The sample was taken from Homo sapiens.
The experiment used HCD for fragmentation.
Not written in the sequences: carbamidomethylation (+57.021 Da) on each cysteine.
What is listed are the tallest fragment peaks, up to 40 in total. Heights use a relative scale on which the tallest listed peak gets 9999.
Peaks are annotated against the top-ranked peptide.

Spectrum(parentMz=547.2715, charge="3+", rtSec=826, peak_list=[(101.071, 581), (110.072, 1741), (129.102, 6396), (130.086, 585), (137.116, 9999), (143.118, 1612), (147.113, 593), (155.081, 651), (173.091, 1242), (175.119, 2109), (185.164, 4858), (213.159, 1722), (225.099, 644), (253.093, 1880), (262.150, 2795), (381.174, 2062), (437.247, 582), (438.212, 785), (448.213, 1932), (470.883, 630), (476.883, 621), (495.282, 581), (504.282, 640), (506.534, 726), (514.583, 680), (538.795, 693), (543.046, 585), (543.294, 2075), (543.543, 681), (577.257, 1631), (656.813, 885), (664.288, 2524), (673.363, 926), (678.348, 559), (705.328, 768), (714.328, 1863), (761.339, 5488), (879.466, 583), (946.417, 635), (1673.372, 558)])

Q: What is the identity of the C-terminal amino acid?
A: R = arginine.

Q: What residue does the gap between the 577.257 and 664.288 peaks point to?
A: Observed difference: 87.031. Matching residue: serine (S). Residue mass: 87.032.

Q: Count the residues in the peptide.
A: A total of 15 residues.

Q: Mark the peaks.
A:
- 101.071: imm(Q)
- 110.072: imm(H)
- 175.119: y1
- 185.164: a2
- 213.159: b2
- 225.099: int DH-CO
- 253.093: int DH
- 262.150: y2
- 381.174: y7²⁺
- 438.212: y12³⁺
- 448.213: y4
- 577.257: y5
- 656.813: y12²⁺
- 664.288: y6
- 705.328: y13-H2O²⁺
- 714.328: y13²⁺
- 761.339: y7
- 879.466: b8
- 946.417: y9

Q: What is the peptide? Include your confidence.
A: VIDHTKGQPSEGESR
Confidence in the match: 99%